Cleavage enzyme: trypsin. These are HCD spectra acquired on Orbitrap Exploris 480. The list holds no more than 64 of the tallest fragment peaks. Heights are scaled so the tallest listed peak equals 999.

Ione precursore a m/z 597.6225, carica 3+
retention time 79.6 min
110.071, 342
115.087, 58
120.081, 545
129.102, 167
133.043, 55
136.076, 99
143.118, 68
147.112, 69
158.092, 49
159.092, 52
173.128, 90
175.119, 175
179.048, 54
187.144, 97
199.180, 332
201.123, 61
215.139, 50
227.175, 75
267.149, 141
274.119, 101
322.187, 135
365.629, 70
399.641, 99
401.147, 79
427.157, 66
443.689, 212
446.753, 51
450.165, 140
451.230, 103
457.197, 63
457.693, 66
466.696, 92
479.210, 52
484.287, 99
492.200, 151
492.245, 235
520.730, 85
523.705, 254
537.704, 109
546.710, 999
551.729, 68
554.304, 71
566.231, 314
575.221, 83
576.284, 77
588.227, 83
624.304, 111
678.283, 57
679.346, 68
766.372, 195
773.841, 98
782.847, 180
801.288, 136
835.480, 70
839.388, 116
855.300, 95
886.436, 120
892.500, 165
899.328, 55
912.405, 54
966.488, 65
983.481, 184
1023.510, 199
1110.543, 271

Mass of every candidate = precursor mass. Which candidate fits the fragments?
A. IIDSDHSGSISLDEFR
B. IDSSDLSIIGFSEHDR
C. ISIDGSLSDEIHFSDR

IIDSDHSGSISLDEFR, listed as A. Totals of matched b and y ions: 13 for A, 2 for B and 3 for C.

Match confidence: secure
Peak labels: H immonium (110.071), F immonium (120.081), y1-NH3 (158.092), y1 (175.119), a2 (199.180), b2 (227.175), y2 (322.187), int. SDHS (427.157), y3 (451.230), y11^2+ (624.304), y5 (679.346), y6 (766.372), y14-H2O^2+ (773.841), y14^2+ (782.847), y15^2+ (839.388), b9 (912.405), y8 (966.488), y9 (1023.510), y10 (1110.543)